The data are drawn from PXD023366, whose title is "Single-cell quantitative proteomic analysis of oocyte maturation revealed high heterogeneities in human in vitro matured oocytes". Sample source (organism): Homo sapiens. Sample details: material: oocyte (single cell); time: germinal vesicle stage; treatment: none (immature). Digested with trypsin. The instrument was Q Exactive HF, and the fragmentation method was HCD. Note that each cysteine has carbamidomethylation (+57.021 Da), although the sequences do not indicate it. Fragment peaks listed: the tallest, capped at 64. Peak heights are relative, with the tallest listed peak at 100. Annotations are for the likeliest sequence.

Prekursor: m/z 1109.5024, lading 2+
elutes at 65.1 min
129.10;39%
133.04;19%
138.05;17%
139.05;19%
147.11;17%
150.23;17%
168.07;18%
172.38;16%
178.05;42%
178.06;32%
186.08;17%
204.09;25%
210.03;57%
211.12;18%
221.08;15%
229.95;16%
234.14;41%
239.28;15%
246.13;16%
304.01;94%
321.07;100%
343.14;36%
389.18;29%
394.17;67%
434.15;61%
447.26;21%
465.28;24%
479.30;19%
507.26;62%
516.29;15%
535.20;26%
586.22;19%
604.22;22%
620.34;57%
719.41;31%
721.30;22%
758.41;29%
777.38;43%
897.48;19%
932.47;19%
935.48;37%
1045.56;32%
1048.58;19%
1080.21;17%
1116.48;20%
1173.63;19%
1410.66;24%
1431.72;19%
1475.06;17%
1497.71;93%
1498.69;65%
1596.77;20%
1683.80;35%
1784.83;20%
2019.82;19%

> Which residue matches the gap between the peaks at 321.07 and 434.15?
The spacing of 113.08 matches leucine or isoleucine (L/I), whose residue mass is 113.08.

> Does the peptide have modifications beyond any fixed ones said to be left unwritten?
No reportable modification.

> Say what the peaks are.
{"129.10": "y1-H2O", "133.04": "a1", "147.11": "y1", "234.14": "y2", "321.07": "b2", "394.17": "y3", "434.15": "b3", "507.26": "y4", "535.20": "b4", "604.22": "b5-H2O", "620.34": "y5", "719.41": "y6", "721.30": "b6", "935.48": "y8", "1410.66": "y12", "1596.77": "y14", "1683.80": "y15", "1784.83": "y16"}

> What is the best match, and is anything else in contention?
CCLTSVSCDSISEVLLCSK - 99%

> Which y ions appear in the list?
y1, y2, y3, y4, y5, y6, y8, y12, y14, y15 and y16.

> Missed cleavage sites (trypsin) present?
Missed sites: 0.

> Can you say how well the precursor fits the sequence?
The calculated value is m/z 1109.4966, and the resulting error is +5.3 ppm.

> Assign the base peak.
At m/z 321.07 the ion is b2, which denotes the first 2 residues (CC), charge 1+.